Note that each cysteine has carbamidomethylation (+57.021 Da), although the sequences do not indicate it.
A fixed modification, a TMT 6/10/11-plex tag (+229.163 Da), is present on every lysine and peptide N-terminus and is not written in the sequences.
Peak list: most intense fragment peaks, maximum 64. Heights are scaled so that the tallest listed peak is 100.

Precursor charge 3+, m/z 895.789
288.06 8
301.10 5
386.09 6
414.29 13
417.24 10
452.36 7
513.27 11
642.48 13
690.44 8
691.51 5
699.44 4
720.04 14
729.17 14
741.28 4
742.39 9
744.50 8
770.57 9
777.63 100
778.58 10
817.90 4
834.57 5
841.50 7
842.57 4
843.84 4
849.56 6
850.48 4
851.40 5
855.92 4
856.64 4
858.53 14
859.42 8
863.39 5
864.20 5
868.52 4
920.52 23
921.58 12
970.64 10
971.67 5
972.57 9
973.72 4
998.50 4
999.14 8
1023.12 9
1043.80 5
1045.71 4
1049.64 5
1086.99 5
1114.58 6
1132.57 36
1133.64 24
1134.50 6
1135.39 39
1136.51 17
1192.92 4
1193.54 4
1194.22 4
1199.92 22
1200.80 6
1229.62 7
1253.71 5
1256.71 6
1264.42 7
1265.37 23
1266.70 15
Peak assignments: 288.06: y2+ +LR | 417.24: y3+ +E | 690.44: y6+ +ASD | 920.52: y8+ +TE | 1132.57: y10+ +PD | 858.53: y15++ | 1086.99: y20++ | 414.29: b2+ +AL | 513.27: b3+ +V | 642.48: b4+ +E | 699.44: b5+ +G | 770.57: b6+ +A | 841.50: b7+ +A | 970.64: b8+ +E | 720.04: b12++ | 777.63: b13++ +D | 998.50: b17++ | 1135.39: b20++ +ASD | 1199.92: b21++ +E | 1114.58: y10-H2O+ | 1229.62: y11-H2O+ | 842.57: b7+ M+1 | 921.58: y8+ M+1 | 971.67: b8+ M+1 | 1133.64: y10+ M+1
Candidates, best first:
  ALVEGAAEQALRDPDTEASDELR, probability 0.99
Cleavages seen: 13 of 22; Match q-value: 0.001; Organism: Pelagomonas calceolata; Order not fixed by the main ion series: A1-L2, Q9-R12, P14-D15, T16-E17, A18-D20, L22-R23

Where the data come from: Species of origin: Pelagomonas calceolata. The sample: strain: CCMP1756; material: cells; medium: Aquil synthetic seawater; mixed conditions: iron replete, deplete and resupply at high and low light, day and night, plus pooled reference; fraction: 10. The enzyme used for digestion was trypsin. Mass spectrometer LTQ Orbitrap Velos, fragmentation CID. Fragment m/z values are accurate only to about 0.5.